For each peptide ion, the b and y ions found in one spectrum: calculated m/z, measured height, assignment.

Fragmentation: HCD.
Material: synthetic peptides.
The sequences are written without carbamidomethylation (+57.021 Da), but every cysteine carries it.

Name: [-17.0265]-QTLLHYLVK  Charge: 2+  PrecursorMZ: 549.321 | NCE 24
147.113 (int. 0.790) (y1+)
246.181 (int. 0.280) (y2+)
326.171 (int. 0.120) (b3+)
330.197 (int. 0.110) (y5++)
359.265 (int. 0.140) (y3+)
386.739 (int. 0.260) (y6++)
426.734 (int. 0.050) (b7++)
439.255 (int. 0.100) (b4+)
443.281 (int. 0.180) (y7++)
522.329 (int. 0.550) (y4+)
576.314 (int. 0.450) (b5+)
659.388 (int. 1.000) (y5+)
739.377 (int. 0.220) (b6+)
772.472 (int. 0.190) (y6+)
852.461 (int. 0.530) (b7+)
885.556 (int. 0.030) (y7+)
951.530 (int. 0.790) (b8+)

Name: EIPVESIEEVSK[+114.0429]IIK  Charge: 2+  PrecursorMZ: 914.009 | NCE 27
147.113 (int. 0.030) (y1+)
243.134 (int. 0.030) (b2+)
260.197 (int. 0.030) (y2+)
340.187 (int. 0.010) (b3+)
373.281 (int. 0.020) (y3+)
568.298 (int. 0.010) (b5+)
615.419 (int. 0.020) (y4+)
655.330 (int. 0.040) (b6+)
694.885 (int. 0.030) (y11++)
702.451 (int. 0.070) (y5+)
744.419 (int. 0.010) (y12++)
784.414 (int. 0.030) (b13++)
792.946 (int. 1.000) (y13++)
801.519 (int. 0.040) (y6+)
849.488 (int. 0.010) (y14++)
930.562 (int. 0.070) (y7+)
1026.499 (int. 0.010) (b9+)
1059.604 (int. 0.170) (y8+)
1172.688 (int. 0.050) (y9+)
1259.721 (int. 0.140) (y10+)
1388.763 (int. 0.120) (y11+)
1487.832 (int. 0.020) (y12+)
1584.884 (int. 0.060) (y13+)

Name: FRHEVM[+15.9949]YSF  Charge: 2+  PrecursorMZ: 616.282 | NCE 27
166.086 (int. 0.160) (y1+)
253.118 (int. 0.300) (y2+)
285.643 (int. 0.010) (b4++)
304.177 (int. 0.070) (b2+)
335.177 (int. 0.110) (b5++)
408.695 (int. 1.000) (b6++)
416.182 (int. 0.080) (y3+)
441.236 (int. 0.050) (b3+)
490.226 (int. 0.480) (b7++)
533.742 (int. 0.590) (b8++)
542.748 (int. 0.060) (y8++)
563.217 (int. 0.060) (y4+)
570.278 (int. 0.150) (b4+)
662.285 (int. 0.010) (y5+)
669.347 (int. 0.330) (b5+)
816.382 (int. 0.450) (b6+)
928.387 (int. 0.040) (y7+)
979.445 (int. 0.190) (b7+)
1066.477 (int. 0.080) (b8+)
1084.488 (int. 0.030) (y8+)

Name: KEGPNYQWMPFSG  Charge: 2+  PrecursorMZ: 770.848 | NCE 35
163.071 (int. 0.220) (y2+)
258.145 (int. 0.030) (b2+)
310.140 (int. 0.220) (y3+)
407.193 (int. 1.000) (y4+)
409.196 (int. 0.020) (b7++)
502.235 (int. 0.080) (b8++)
526.262 (int. 0.040) (b5+)
538.233 (int. 0.110) (y5+)
567.755 (int. 0.040) (b9++)
616.282 (int. 0.040) (b10++)
689.325 (int. 0.130) (b6+)
817.384 (int. 0.190) (b7+)
1003.463 (int. 0.200) (b8+)
1134.504 (int. 0.370) (b9+)
1378.625 (int. 0.010) (b11+)

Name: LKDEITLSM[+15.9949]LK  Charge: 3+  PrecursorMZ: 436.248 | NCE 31
147.113 (int. 0.110) (y1+)
242.186 (int. 0.080) (b2+)
243.632 (int. 0.020) (b4++)
260.197 (int. 0.160) (y2+)
304.178 (int. 0.050) (y5++)
350.697 (int. 0.070) (b6++)
357.213 (int. 0.060) (b3+)
407.232 (int. 0.140) (y3+)
486.256 (int. 0.300) (b4+)
494.264 (int. 1.000) (y4+)
597.326 (int. 0.010) (y10++)
599.340 (int. 0.130) (b5+)
607.348 (int. 0.600) (y5+)
700.388 (int. 0.110) (b6+)
708.396 (int. 0.360) (y6+)

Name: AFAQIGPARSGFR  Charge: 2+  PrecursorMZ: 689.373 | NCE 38
175.119 (int. 0.426) (y1+)
219.113 (int. 1.000) (b2+)
290.150 (int. 0.383) (b3+)
322.187 (int. 0.021) (y2+)
379.209 (int. 0.064) (y3+)
395.720 (int. 0.043) (y7++)
418.208 (int. 0.245) (b4+)
424.230 (int. 0.170) (y8++)
466.241 (int. 0.170) (y4+)
480.772 (int. 0.117) (y9++)
531.293 (int. 0.032) (b5+)
544.802 (int. 0.074) (y10++)
580.320 (int. 0.202) (y11++)
622.342 (int. 0.021) (y5+)
653.854 (int. 0.106) (y12++)
790.432 (int. 0.053) (y7+)
847.453 (int. 0.170) (y8+)
912.505 (int. 0.043) (b9+)
960.537 (int. 0.085) (y9+)
1056.558 (int. 0.021) (b11+)
1088.596 (int. 0.032) (y10+)
1159.633 (int. 0.032) (y11+)
1203.627 (int. 0.074) (b12+)

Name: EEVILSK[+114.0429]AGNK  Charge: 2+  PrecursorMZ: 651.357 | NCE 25
147.113 (int. 0.060) (y1+)
259.092 (int. 0.390) (b2+)
261.156 (int. 0.040) (y2+)
318.177 (int. 0.120) (y3+)
358.161 (int. 0.440) (b3+)
389.214 (int. 0.170) (y4+)
471.245 (int. 0.230) (b4+)
472.780 (int. 0.100) (y8++)
522.314 (int. 0.140) (y9++)
584.329 (int. 0.080) (b5+)
631.352 (int. 0.150) (y5+)
718.384 (int. 0.850) (y6+)
831.468 (int. 1.000) (y7+)
944.552 (int. 0.640) (y8+)
984.536 (int. 0.030) (b8+)
1043.621 (int. 0.200) (y9+)
1155.600 (int. 0.070) (b10+)

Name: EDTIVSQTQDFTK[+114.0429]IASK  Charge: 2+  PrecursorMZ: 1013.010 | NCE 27
147.113 (int. 0.060) (y1+)
234.145 (int. 0.220) (y2+)
245.077 (int. 0.080) (b2+)
305.182 (int. 0.480) (y3+)
346.124 (int. 0.590) (b3+)
418.266 (int. 0.280) (y4+)
459.209 (int. 0.580) (b4+)
512.277 (int. 0.060) (y8++)
558.277 (int. 0.270) (b5+)
645.309 (int. 0.080) (b6+)
660.404 (int. 0.120) (y5+)
734.376 (int. 0.140) (y12++)
761.452 (int. 0.120) (y6+)
783.910 (int. 0.180) (y13++)
874.415 (int. 0.060) (b8+)
890.976 (int. 0.060) (y15++)
908.520 (int. 0.160) (y7+)
1023.547 (int. 0.250) (y8+)
1151.605 (int. 0.310) (y9+)
1252.653 (int. 0.500) (y10+)
1380.712 (int. 0.200) (y11+)
1467.744 (int. 1.000) (y12+)
1566.812 (int. 0.310) (y13+)

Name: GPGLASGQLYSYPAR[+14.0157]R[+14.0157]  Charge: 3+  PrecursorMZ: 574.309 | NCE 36
155.081 (int. 0.280) (b2+)
189.135 (int. 0.180) (y1+)
212.103 (int. 0.400) (b3+)
264.174 (int. 0.010) (y4++)
325.187 (int. 0.050) (b4+)
345.706 (int. 0.010) (y5++)
389.222 (int. 0.020) (y6++)
396.224 (int. 0.010) (b5+)
470.754 (int. 0.040) (y7++)
527.296 (int. 0.030) (y8++)
527.341 (int. 0.040) (y4+)
591.325 (int. 0.030) (y9++)
619.836 (int. 0.190) (y10++)
663.352 (int. 0.570) (y11++)
698.870 (int. 1.000) (y12++)
755.412 (int. 0.190) (y13++)
766.896 (int. 0.010) (b15++)
777.437 (int. 0.040) (y6+)
783.923 (int. 0.560) (y14++)
940.500 (int. 0.030) (y7+)

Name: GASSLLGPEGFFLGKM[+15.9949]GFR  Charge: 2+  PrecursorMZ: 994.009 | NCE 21
175.119 (int. 0.270) (y1+)
303.130 (int. 0.120) (b4+)
379.209 (int. 0.130) (y3+)
416.214 (int. 0.410) (b5+)
526.244 (int. 0.240) (y4+)
529.298 (int. 0.430) (b6+)
586.320 (int. 0.400) (b7+)
701.353 (int. 0.390) (y12++)
711.361 (int. 0.340) (y6+)
729.864 (int. 0.960) (y13++)
786.406 (int. 0.600) (y14++)
812.415 (int. 0.280) (b9+)
824.445 (int. 0.180) (y7+)
842.948 (int. 0.210) (y15++)
886.464 (int. 0.120) (y16++)
929.980 (int. 0.210) (y17++)
1016.505 (int. 0.110) (b11+)
1163.573 (int. 0.090) (b12+)
1175.603 (int. 0.290) (y10+)
1276.657 (int. 0.130) (b13+)
1401.698 (int. 0.650) (y12+)
1458.720 (int. 1.000) (y13+)
1571.804 (int. 0.310) (y14+)

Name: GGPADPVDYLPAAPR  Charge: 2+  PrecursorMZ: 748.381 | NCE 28
175.119 (int. 0.040) (y1+)
212.103 (int. 0.110) (b3+)
272.172 (int. 0.050) (y2+)
283.140 (int. 0.100) (b4+)
398.167 (int. 0.330) (b5+)
511.299 (int. 0.360) (y5+)
549.801 (int. 0.100) (y10++)
594.288 (int. 0.080) (b7+)
607.314 (int. 0.030) (y11++)
624.383 (int. 0.040) (y6+)
691.359 (int. 0.100) (y13++)
787.446 (int. 0.120) (y7+)
902.473 (int. 0.180) (y8+)
1001.541 (int. 0.080) (y9+)
1098.594 (int. 1.000) (y10+)
1213.621 (int. 0.190) (y11+)
1284.658 (int. 0.030) (y12+)

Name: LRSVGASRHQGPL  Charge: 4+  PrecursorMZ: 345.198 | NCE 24
132.102 (int. 0.020) (y1+)
179.116 (int. 0.020) (b3++)
229.155 (int. 0.210) (y2+)
270.192 (int. 0.110) (b2+)
286.176 (int. 0.080) (y3+)
322.186 (int. 0.020) (b9+++)
336.195 (int. 0.010) (b7++)
357.224 (int. 0.230) (b3+)
364.872 (int. 0.090) (b10+++)
383.879 (int. 0.360) (b11+++)
397.717 (int. 0.040) (y7++)
414.235 (int. 0.050) (y4+)
416.230 (int. 0.050) (b12+++)
422.234 (int. 0.220) (y12+++)
433.236 (int. 0.100) (y8++)
456.293 (int. 0.040) (b4+)
461.746 (int. 1.000) (y9++)
482.775 (int. 0.100) (b9++)
511.281 (int. 0.030) (y10++)
513.314 (int. 0.020) (b5+)
551.294 (int. 0.010) (y5+)
575.315 (int. 0.120) (b11++)
794.427 (int. 0.020) (y7+)